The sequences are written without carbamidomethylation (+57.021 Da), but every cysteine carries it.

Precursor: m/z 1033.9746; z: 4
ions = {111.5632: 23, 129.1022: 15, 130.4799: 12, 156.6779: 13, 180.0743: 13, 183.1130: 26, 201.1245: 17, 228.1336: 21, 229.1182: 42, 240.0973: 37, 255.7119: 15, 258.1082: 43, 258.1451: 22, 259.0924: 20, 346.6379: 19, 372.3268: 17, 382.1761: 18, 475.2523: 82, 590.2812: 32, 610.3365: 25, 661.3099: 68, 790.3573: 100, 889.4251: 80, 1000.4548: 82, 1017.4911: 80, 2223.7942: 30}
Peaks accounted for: 475.25 -> y4 | 590.28 -> y5 | 661.31 -> y6 | 790.36 -> y7 | 889.43 -> y8 | 1017.49 -> y9 | 129.10 -> y1-H2O | 258.15 -> y2-H2O | 1000.45 -> y9-NH3 | 201.12 -> internal-EV-CO | 228.13 -> internal-QV | 229.12 -> internal-EV | 240.10 -> internal-EQ-H2O | 258.11 -> internal-EQ | 259.09 -> internal-EE
Top candidate: TKSTEEQLEEQQQQEEEVEEVEVEQVQVEADAQEK via the M+1 peak
Confidence: 0.50
Other candidates: other - 0.50

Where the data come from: The sample was taken from Homo sapiens. Digest: trypsin. Fragmentation technique: HCD.